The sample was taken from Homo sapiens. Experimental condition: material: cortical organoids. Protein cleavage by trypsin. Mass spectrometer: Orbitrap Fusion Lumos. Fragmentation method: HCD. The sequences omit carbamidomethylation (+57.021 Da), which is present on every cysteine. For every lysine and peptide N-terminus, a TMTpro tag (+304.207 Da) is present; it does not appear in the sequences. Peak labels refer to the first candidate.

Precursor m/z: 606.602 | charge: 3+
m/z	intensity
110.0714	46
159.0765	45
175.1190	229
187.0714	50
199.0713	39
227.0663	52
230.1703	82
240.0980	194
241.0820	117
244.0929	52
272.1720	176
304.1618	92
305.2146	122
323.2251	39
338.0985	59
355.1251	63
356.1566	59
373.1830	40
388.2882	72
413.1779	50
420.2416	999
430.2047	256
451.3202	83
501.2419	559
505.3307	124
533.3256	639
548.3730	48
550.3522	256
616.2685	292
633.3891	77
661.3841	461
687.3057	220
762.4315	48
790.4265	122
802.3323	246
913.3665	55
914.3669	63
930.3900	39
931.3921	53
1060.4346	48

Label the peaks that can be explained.
175.12 is y1 +R | 304.16 is y2 +E | 420.24 is b1 +D | 533.33 is b2 +L | 661.38 is b3 +Q | 790.43 is b4 +E | 373.18 is y3-H3PO4 | 430.20 is y4-H3PO4 | 501.24 is y5-H3PO4 | 616.27 is y6-H3PO4 | 687.31 is y7-H3PO4 | 802.33 is y8-H3PO4 | 930.39 is y9-H3PO4 | 505.33 is a2 | 633.39 is a3 | 762.43 is a4 | 159.08 is int DA-CO | 187.07 is int DA | 244.09 is int QD | 305.21 is tag ion

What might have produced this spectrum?
* DLQEQDADAGS(+79.97)ER, 99%

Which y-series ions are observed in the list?
y1 and y2.

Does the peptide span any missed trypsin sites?
Missed cleavages: none.

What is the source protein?
Putative ATP-dependent RNA helicase DHX57 (DHX57, Q6P158), residues 117 to 129.